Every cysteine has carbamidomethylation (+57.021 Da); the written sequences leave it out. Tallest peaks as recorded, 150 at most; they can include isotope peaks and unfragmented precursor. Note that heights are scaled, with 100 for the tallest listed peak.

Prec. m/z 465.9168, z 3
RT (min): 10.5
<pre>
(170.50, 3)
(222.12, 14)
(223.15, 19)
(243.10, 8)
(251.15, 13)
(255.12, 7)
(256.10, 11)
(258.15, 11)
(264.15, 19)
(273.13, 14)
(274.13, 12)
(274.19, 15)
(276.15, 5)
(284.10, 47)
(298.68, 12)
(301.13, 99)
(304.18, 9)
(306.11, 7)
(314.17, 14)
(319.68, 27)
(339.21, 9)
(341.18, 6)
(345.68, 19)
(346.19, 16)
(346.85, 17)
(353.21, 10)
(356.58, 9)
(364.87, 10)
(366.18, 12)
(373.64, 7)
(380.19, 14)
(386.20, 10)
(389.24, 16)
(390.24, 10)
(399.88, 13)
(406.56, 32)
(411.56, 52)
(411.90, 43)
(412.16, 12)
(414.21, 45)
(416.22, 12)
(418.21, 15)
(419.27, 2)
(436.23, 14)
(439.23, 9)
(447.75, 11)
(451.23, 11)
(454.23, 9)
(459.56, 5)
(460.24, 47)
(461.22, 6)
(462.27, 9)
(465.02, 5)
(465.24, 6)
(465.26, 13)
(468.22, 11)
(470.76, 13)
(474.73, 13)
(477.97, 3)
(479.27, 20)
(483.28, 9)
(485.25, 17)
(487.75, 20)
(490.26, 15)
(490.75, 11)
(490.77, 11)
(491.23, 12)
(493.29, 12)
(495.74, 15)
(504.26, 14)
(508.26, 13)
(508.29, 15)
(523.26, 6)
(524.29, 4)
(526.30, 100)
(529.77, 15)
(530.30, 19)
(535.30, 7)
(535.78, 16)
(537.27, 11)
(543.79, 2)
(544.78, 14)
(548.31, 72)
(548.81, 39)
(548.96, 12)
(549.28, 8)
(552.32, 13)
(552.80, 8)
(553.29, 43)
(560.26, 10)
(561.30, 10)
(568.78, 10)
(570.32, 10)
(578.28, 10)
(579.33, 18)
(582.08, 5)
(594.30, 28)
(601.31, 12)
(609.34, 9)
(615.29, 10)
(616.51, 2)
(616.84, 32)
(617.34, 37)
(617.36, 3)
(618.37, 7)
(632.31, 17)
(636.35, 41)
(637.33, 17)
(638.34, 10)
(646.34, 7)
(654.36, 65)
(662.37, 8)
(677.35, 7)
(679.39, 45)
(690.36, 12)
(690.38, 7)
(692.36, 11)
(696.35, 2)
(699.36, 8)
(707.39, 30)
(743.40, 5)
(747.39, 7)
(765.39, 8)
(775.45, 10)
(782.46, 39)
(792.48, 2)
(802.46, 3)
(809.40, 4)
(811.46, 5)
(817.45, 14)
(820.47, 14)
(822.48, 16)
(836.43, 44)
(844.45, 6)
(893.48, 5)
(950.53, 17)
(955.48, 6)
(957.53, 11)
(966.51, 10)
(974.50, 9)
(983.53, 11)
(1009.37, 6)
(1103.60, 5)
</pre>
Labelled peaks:
258.15  y2-H2O
273.13  a2
301.13  b2
314.17  int(LAE)
380.19  int(HIE)
389.24  y3
411.56  y10+++
411.90  y10+++ isotope
414.21  b3
451.23  int(HLAE)
460.24  precursor-NH3+++
485.25  b4
495.74  b8-NH3++
504.26  b8++
508.29  y4-H2O
526.30  y4
548.31  y9++
548.81  y9++ isotope
616.84  y10++
617.34  y10++ isotope
636.35  y5-H2O
637.33  y5-NH3
654.36  y5
782.46  y6
893.48  y7-H2O
Match: YHLAEKQHIEK (0.99)
Chemical formula: C63H98N18O18
Explained intensity: 39%
Bonds covered: 8 of 10
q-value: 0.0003
Order not fixed by the main ion series: I9-K11

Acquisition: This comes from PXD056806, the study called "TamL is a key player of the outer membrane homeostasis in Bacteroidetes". The sample comes from Flavobacterium johnsoniae. The study asks what the TamA-like lipoprotein TamL does in the Bacteroidota Flavobacterium johnsoniae, using an IPTG-controlled TamL depletion strain. Cells were grown with IPTG (TamL expressed) or without it (TamL depleted), and outer membrane fractions and outer membrane vesicles were compared by label-free proteomics, with lipidomics and pull-downs as further analyses. Conditions of this sample: medium: CYE medium. enzyme=trypsin. Note that the instrument was timsTOF Pro.